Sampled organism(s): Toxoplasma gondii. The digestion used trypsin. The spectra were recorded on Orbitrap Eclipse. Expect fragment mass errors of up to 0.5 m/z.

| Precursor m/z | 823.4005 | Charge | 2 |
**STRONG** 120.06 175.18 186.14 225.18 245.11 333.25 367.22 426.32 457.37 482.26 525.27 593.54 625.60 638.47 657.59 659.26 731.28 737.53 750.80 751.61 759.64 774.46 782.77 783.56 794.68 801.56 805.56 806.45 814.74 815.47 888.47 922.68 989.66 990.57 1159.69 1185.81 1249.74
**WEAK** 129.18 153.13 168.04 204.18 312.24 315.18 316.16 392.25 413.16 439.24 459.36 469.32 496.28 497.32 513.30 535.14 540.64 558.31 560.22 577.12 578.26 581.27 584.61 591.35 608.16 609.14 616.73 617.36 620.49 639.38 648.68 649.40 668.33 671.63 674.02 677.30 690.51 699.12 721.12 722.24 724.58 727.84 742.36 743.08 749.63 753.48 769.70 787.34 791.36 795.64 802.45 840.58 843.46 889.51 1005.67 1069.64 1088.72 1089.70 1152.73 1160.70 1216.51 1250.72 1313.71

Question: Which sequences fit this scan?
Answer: QGFPM[Oxidation]M[Oxidation]QGVLVNHR
ID confidence: firm, 99%

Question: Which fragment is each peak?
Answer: {"Imm-F": 120.06, "b2-H2O": 168.04, "y1": 175.18, "b2": 186.14, "y2": 312.24, "b3-H2O": 315.18, "b3": 333.25, "b4-NH3": 413.16, "y3": 426.32, "y4": 525.27, "b5-NH3": 560.22, "b5": 577.12, "y10^2+": 609.14, "y5-H2O": 620.49, "y5": 638.47, "y5 iso1": 639.38, "y11^2+": 657.59, "y12^2+": 731.28, "y6": 737.53, "y13^2+": 759.64, "y7": 794.68, "y7 iso1": 795.64, "prec-H2O^2+": 814.74, "y8": 922.68, "y9": 1069.64, "y11": 1313.71}

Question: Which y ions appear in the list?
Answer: y1, y2, y3, y4, y5, y6, y7, y8, y9, y10, y11, y12 and y13.

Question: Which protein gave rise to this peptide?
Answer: Ribosomal protein RPS6 (TGRH88_009220, A0A7J6KCE7), residues 117 to 130.

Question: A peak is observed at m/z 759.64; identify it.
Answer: The ion at m/z 759.64 is y13^2+, corresponding to the last 13 residues (GFPMMQGVLVNHR), charge 2+.